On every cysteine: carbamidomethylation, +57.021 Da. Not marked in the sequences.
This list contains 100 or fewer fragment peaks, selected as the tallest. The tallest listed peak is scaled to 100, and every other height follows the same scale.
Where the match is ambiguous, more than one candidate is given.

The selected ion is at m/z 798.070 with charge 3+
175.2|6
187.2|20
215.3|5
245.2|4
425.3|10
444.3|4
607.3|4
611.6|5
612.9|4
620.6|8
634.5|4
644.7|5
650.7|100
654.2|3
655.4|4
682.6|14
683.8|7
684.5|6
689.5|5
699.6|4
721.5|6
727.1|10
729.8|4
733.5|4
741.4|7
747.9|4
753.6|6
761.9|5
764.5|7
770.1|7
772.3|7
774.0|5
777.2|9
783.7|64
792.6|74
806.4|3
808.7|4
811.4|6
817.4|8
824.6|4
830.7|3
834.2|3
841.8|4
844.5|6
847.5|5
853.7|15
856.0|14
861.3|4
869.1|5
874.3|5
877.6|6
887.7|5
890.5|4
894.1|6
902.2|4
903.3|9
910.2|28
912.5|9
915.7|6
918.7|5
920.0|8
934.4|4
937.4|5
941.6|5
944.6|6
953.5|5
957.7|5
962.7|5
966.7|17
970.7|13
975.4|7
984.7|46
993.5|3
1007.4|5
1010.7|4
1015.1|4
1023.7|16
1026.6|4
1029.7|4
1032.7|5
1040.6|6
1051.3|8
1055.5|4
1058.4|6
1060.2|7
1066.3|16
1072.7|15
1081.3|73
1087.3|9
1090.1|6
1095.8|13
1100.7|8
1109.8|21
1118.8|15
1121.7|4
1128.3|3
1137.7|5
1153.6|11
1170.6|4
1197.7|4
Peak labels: 175.2: y1; 187.2: a2; 215.3: b2; 425.3: y3; 444.3: b4; 620.6: b11++; 650.7: y17+++; 655.4: y11++; 682.6: y6; 727.1: y19+++; 811.4: y7; 856.0: b15++; 912.5: y8; 918.7: y16++; 984.7: b18++; 1023.7: y18-H2O++ or y9-NH3; 1026.6: b9; 1032.7: y18++; 1040.6: y9; 1066.3: b19++; 1100.7: b20-H2O++; 1109.8: b20++; 1153.6: y10
Likeliest peptide: TINDLNAQRGRLQTEAGEYSR
ID confidence: 0.99
Elemental formula: C98H162N34O36 | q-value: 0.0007 | From protein: Myosin-4-like (LOC110075078, A0A6J0SZ37) | Species: Pogona vitticeps

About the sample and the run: organism=Pogona vitticeps. Proteins were proteolysed with trypsin. The instrument in this experiment was Orbitrap Fusion Lumos. MS2 resolution: low (0.5 m/z tolerance).